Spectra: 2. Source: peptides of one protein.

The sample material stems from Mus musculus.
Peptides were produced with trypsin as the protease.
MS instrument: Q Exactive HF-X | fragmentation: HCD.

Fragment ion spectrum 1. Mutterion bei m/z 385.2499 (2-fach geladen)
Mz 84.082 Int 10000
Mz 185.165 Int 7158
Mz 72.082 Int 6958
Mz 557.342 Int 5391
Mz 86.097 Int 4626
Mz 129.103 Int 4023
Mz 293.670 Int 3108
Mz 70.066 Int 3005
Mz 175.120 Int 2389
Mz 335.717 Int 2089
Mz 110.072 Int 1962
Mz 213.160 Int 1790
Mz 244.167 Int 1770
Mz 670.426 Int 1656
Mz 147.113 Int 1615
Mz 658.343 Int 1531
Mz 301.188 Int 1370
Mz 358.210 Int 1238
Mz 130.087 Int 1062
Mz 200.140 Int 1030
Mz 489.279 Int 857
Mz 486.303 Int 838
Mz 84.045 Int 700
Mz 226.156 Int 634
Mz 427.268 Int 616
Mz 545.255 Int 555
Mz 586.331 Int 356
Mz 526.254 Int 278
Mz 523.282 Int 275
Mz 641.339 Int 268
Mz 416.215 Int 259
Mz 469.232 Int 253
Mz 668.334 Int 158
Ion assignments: 147.113 y1; 244.167 y2; 358.210 y3; 486.303 y4; 557.342 y5; 670.426 y6; 335.717 y6^2; 213.160 b2; 129.103 y1-18; 130.087 y1-17; 226.156 y2-18; 185.165 a2; 200.140 AK internal; 427.268 LAKN internal; 70.066 imm P; 72.082 imm V; 84.082 imm K-17; 86.097 imm L/I
Interpretation: VLAKNPK
Match confidence: firm
Also possible: -

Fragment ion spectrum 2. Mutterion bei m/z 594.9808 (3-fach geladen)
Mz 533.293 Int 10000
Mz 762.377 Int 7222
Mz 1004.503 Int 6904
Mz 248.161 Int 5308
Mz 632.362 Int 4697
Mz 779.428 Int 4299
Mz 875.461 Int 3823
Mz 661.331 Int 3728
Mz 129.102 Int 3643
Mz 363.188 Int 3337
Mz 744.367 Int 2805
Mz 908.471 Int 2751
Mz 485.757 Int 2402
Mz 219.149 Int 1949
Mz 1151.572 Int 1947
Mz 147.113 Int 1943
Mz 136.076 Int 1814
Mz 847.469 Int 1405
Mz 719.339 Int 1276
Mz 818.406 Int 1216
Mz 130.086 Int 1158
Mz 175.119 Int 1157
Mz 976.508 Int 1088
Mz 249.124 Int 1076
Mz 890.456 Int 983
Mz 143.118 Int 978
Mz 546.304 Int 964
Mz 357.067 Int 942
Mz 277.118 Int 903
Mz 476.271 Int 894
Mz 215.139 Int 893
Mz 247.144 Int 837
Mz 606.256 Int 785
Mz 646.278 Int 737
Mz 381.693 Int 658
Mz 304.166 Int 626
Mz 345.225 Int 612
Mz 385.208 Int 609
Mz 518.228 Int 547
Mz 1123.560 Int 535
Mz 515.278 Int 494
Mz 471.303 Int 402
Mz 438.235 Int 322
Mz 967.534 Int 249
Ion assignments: 147.113 y1; 248.161 y2; 363.188 y3; 476.271 y4; 533.293 y5; 632.362 y6; 779.428 y7; 908.471 y8; 546.304 b4; 661.331 b5; 762.377 b6; 381.693 b6^2; 875.461 b7; 438.235 b7^2; 1004.503 b8; 1151.572 b9; 129.102 y1-18; 130.086 y1-17; 515.278 y5-18; 890.456 y8-18; 744.367 b6-18; 847.469 a7; 976.508 a8; 215.139 TL internal; 219.149 FV-28 internal; 247.144 FV internal; 249.124 FE-28 internal; 277.118 FE internal; 304.166 FVG internal; 385.208 VGID internal
Interpretation: LRFEDTLEFVGIDTK
Match confidence: firm
Also possible: -

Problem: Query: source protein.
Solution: Cullin-4B (Cul4b, A2A432).

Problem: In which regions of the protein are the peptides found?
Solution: LRFEDTLEFVGIDTK (173-187), VLAKNPK (849-855).

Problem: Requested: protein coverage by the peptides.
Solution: The sequence coverage is 22 of 970 residues, equal to 2%.